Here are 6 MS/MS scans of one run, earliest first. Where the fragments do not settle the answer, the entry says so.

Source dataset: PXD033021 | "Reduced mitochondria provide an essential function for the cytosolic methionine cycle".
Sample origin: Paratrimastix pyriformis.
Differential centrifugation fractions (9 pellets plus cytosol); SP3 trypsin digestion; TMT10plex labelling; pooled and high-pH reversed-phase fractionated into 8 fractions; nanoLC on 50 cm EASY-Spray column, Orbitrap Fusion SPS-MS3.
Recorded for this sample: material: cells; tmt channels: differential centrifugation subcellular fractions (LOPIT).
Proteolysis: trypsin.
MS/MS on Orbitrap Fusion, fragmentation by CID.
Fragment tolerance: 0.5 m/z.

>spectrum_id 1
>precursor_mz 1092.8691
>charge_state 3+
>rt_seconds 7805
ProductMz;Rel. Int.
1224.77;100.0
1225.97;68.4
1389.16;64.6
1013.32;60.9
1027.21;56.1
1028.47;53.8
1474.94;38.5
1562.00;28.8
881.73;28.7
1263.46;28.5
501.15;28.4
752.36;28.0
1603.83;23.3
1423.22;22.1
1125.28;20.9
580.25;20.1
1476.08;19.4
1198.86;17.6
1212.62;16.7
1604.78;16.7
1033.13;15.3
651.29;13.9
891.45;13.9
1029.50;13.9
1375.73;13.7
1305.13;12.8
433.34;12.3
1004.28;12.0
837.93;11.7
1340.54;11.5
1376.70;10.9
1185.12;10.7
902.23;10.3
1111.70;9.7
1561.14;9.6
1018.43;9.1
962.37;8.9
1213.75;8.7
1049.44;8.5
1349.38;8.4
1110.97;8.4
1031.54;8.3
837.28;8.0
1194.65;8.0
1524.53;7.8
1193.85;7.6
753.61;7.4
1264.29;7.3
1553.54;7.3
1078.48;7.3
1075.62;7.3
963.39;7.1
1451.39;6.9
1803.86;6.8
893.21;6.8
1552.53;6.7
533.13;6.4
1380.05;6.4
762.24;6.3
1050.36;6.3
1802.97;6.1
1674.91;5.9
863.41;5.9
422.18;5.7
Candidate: [TMT6plex]-VGDFNEASYYVEGTD[Dehydrated]GHPVFETAFGK[TMT6plex]
Probability: 75%
Other candidates: [TMT6plex]-VGDFNEASYYVEGT[Dehydrated]DGHPVFETAFGK[TMT6plex], 10%; none of these, 15%
Annotation for the leading candidate:
  433.34 y2+
  501.15 b3+
  580.25 y3+
  651.29 y4+
  752.36 y5+
  762.24 b5+
  837.28 y14++
  881.73 b14++ or y6+
  891.45 b6+
  893.21 y15-H2O++
  902.23 y15++
  962.37 b7+
  1018.43 b17-NH3++ or b17-H2O++
  1027.21 b17++
  1028.47 y7+
  1029.50 y7+ M+1
  1031.54 b8-H2O+
  1033.13 y17++
  1049.44 b8+
  1050.36 b8+ M+1
  1075.62 b18++
  1125.28 b19++
  1193.85 y20++
  1194.65 b9-H2O+
  1198.86 b20++
  1212.62 b9+
  1213.75 b9+ M+1
  1224.77 y9+
  1263.46 b21++
  1349.38 b23++
  1375.73 b10+
  1376.70 b10+ M+1
  1389.16 y23++
  1451.39 b25++
  1474.94 y25++
  1603.83 b12+
  1604.78 b12+ M+1
  1802.97 y15+
  1803.86 y15+ M+1

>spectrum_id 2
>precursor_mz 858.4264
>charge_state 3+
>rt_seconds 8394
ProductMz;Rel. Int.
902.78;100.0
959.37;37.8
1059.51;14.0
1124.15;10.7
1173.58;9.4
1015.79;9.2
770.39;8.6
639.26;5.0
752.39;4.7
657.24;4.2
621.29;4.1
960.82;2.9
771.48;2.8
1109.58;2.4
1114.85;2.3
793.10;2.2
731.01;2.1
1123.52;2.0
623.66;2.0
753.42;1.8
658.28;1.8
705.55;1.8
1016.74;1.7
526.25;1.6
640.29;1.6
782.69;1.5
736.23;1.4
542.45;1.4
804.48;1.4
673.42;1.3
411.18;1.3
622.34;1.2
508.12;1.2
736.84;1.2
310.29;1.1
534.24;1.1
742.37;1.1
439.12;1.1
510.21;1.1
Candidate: EVVESLIPVFDVHPEYADVMER
Probability: 99%
Chemical formula: C116H177N27O37S; Calculated monoisotopic mass: 2572.2519 Da; Intensity explained: 81%
Annotation:
  639.26 b6-H2O+
  640.29 b6-H2O+ M+1
  657.24 b6+
  658.28 b6+ M+1
  731.01 y12++
  752.39 b7-H2O+
  753.42 b7-H2O+ M+1
  770.39 b7+
  771.48 b7+ M+1
  902.78 y15++
  959.37 y16++
  1015.79 y17++
  1059.51 y18++
  1109.58 y9+
  1173.58 y20++

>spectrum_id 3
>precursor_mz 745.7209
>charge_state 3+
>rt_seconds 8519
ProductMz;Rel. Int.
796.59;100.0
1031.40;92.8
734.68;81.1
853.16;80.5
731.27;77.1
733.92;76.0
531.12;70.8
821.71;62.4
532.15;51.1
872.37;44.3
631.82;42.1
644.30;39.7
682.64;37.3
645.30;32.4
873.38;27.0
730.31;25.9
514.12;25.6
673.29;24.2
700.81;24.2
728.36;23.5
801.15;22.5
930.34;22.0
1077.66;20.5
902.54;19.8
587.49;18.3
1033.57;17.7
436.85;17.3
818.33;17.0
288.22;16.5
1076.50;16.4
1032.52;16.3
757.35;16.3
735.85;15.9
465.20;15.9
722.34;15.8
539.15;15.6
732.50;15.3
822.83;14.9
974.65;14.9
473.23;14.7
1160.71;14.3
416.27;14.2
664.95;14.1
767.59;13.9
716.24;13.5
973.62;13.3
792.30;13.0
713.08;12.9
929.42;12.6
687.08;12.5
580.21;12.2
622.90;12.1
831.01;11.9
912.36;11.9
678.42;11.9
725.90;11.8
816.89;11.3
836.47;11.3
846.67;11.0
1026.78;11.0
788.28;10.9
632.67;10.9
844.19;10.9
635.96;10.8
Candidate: [TMT6plex]-Q[Deamidated]LSQNAGFDATDILDQLR
Probability: 70%
Other candidates: [TMT6plex]-QLSQ[Deamidated]NAGFDATDILDQLR, 15%; [TMT6plex]-QLSQN[Deamidated]AGFDATDILDQLR, 10%
Annotation for the leading candidate:
  288.22 y2+
  416.27 y3+
  436.85 y7++ or b6++
  531.12 y4+
  580.21 y10++
  622.90 b10-H2O++
  631.82 b10++
  644.30 y5+
  673.29 b11-H2O++ or y12-H2O++
  682.64 y12++ or b11++
  757.35 y6+
  796.59 b13++
  853.16 b14++
  872.37 y7+ or b6+
  912.36 b7-NH3+
  929.42 b7+
  974.65 b16++
  1031.40 b17++
  1076.50 b8+

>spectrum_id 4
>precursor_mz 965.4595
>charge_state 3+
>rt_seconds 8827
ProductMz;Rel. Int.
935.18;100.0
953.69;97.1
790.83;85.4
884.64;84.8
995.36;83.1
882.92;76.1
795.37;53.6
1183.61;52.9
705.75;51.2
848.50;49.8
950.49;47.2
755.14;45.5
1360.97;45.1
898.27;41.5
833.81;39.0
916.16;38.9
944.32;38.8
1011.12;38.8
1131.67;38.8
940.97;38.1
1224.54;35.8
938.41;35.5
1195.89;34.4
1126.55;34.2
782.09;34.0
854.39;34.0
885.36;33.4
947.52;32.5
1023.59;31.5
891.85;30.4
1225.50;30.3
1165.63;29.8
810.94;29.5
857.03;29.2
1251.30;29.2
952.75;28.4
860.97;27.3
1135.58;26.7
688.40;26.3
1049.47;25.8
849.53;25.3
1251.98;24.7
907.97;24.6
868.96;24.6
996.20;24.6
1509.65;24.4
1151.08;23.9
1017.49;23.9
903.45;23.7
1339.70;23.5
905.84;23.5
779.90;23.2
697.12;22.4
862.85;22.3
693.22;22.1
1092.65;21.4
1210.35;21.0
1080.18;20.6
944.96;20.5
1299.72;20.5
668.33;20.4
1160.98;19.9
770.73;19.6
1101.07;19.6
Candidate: [TMT6plex]-W[Trp->Kynurenin]EVNNFTTGAGVAMGMFNTEESIR
Probability: 35%
Other candidates: none of these, 65%
Annotation:
  693.22 y12++
  782.09 b13-H2O++
  790.83 b13++
  848.50 y7+
  849.53 y7+ M+1
  885.36 b15++
  950.49 b16++
  995.36 y8+
  996.20 y8+ M+1
  1023.59 b6+
  1126.55 y9+
  1131.67 b19++
  1183.61 y10+
  1360.97 b23++
  1509.65 b12+

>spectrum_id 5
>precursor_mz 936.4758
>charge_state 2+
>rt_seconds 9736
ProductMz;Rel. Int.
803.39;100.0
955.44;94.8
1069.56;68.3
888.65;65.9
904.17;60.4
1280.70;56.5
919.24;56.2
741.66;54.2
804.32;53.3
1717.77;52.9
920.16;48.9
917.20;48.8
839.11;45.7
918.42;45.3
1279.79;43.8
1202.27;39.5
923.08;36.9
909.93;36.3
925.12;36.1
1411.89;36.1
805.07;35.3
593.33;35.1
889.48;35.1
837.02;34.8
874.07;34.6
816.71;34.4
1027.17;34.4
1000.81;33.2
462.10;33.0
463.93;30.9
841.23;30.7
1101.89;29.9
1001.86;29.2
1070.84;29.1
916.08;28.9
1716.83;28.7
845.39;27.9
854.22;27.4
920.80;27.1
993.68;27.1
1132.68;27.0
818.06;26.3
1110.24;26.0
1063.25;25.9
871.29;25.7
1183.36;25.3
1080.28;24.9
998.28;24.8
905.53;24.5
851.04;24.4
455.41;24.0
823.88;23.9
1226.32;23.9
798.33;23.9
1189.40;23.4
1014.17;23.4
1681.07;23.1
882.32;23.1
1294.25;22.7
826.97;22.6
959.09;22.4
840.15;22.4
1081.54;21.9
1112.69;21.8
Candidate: [TMT6plex]-SFQ[Deamidated]FVDDLVEGMVR
Probability: 55%
Other candidates: none of these, 45%
Annotation:
  462.10 y4+
  593.33 b3+
  803.39 y7+
  804.32 y7+ M+1
  918.42 y8+
  1069.56 b7+
  1132.68 y10+
  1279.79 y11+

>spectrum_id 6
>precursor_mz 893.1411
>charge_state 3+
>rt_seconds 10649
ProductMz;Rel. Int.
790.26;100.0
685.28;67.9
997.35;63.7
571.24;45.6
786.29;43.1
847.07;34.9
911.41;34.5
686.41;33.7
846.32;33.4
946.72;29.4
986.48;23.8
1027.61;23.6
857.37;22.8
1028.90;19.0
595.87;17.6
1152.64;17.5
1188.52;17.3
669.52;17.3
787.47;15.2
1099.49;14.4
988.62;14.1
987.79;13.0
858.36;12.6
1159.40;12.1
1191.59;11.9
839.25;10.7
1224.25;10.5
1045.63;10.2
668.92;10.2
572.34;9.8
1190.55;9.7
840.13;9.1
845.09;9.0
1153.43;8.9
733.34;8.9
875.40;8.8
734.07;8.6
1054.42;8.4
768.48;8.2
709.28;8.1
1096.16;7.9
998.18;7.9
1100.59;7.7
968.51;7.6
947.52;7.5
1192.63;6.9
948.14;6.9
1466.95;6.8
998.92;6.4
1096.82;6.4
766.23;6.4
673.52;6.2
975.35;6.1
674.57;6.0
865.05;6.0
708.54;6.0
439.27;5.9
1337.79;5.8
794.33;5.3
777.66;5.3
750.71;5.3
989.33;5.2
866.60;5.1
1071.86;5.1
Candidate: [TMT6plex]-GLVDDANIYFQLLEATNPIAN[Deamidated]R
Probability: 80%
Other candidates: none of these, 20%
Annotation:
  571.24 y5+
  572.34 y5+ M+1
  595.87 b9++
  669.52 b10++
  685.28 y6+
  686.41 y6+ M+1
  733.34 b11++
  786.29 y7+
  787.47 y7+ M+1
  790.26 b12++
  846.32 b13++
  857.37 y8+
  858.36 y8+ M+1
  911.41 b14++
  946.72 b15++
  986.48 y9+
  997.35 b16++
  1027.61 b8+
  1054.42 b17++
  1099.49 y10+
  1100.59 y10+ M+1
  1159.40 b19++
  1190.55 b9+